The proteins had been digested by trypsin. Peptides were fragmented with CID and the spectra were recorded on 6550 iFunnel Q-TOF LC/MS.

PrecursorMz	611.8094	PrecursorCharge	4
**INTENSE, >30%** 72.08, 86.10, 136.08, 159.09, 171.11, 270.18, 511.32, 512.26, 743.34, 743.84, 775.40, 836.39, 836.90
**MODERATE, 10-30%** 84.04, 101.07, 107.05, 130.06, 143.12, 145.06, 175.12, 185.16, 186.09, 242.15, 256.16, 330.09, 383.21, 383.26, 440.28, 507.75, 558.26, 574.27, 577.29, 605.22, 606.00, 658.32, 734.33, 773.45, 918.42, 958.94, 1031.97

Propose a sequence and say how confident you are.
VAVLQVYWGDC[Carbamidomethyl]SQDLVVEAHR (99%)

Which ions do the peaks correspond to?
175.12 = y1+, 383.21 = y3+, 512.26 = y4+, 577.29 = y10++, 743.34 = y13++, 836.39 = y14++, 171.11 = b2+, 270.18 = b3+, 383.26 = b4+, 511.32 = b5+, 773.45 = b7+, 734.33 = y13-H2O++, 958.94 = y16-NH3++, 143.12 = a2+, 242.15 = internal LQ, 72.08 = Imm-V, 84.04 = Imm-E-H2O, 86.10 = Imm-L/I, 101.07 = Imm-Q, 136.08 = Imm-Y, 159.09 = Imm-W, 743.84 = y13++ 13C

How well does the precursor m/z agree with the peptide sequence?
By calculation the m/z is 611.8061, which means an error of +5.3 ppm.

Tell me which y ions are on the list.
y1, y3, y4, y10, y13 and y14.

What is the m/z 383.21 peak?
Peak at m/z 383.21, assigned y3+: the last 3 residues (AHR), charge 1+.